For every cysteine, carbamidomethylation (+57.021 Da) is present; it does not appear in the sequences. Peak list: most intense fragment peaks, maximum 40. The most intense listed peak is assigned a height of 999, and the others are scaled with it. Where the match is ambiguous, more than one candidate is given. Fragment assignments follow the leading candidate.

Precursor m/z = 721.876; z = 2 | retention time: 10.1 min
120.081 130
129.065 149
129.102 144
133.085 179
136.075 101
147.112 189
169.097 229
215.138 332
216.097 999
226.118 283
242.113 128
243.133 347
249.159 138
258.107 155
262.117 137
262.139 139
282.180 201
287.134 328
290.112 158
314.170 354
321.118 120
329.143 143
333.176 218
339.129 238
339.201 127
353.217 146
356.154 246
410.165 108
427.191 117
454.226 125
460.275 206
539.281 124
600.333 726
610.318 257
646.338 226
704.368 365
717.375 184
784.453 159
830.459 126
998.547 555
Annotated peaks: 147.112 [y1] | 460.275 [y4] | 646.338 [y6] | 717.375 [y7] | 830.459 [y8] | 998.547 [y10] | 216.097 [b2] | 287.134 [b3] | 129.102 [y1-H2O] | 356.154 [b4-H2O] | 427.191 [b5-H2O] | 258.107 [int. AGE] | 282.180 [int. PAL] | 314.170 [int. EAL] | 329.143 [int. AGEA] | 353.217 [int. APAL] | 539.281 [int. PALAGE]
Hits:
- TNASAPALAGEALEK (99%)
Elemental formula: C61H103N17O23 | Theoretical neutral mass: 1441.7413 Da | Bonds covered: 8 of 14 | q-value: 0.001 | Measured neutral mass: 1441.737 Da | Peptide ends: one end was not made by the enzyme | Residues whose order the peaks leave open: T1-N2, S4-A5, P6-A7, G10-E11, A12-E14

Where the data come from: Digestion was done with trypsin. MS instrument: Q Exactive HF | fragmentation: HCD.